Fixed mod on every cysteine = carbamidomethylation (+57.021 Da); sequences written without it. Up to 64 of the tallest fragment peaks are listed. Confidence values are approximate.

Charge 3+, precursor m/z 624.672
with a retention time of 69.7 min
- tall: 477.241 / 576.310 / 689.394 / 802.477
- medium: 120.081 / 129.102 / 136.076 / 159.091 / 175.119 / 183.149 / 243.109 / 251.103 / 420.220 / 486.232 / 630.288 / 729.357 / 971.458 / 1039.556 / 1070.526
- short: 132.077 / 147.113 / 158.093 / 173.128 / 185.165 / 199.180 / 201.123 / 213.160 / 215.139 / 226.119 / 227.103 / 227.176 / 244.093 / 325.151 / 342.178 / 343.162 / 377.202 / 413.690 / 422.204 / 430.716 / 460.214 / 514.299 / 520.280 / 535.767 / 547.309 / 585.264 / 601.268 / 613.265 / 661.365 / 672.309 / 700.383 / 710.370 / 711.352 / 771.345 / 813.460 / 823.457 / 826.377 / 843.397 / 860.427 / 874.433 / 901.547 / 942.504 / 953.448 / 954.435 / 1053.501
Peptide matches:
- LSWNEVNQVILVGGSTR 99%
Modified residues: none
Elemental formula: C82H134N24O26
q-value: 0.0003
Peaks accounted for: 175.119 is y1 | 420.220 is y4 | 477.241 is y5 | 576.310 is y6 | 689.394 is y7 | 802.477 is y8 | 901.547 is y9 | 201.123 is b2 | 630.288 is b5 | 729.357 is b6 | 843.397 is b7 | 971.458 is b8 | 1070.526 is b9 | 158.093 is y1-NH3 | 460.214 is y5-NH3 | 613.265 is b5-NH3 | 711.352 is b6-H2O | 826.377 is b7-NH3 | 953.448 is b8-H2O | 954.435 is b8-NH3 | 1053.501 is b9-NH3 | 173.128 is a2 | 185.165 is internal VI-CO | 199.180 is internal IL-CO | 213.160 is internal VI | 227.176 is internal IL | 243.109 is internal NQ | 244.093 is internal NE | 325.151 is internal NEV-H2O | 342.178 is internal VNQ | 343.162 is internal NEV | 159.091 is imm(W)

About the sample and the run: The digestion used trypsin. Acquired on Orbitrap Exploris 480 with HCD.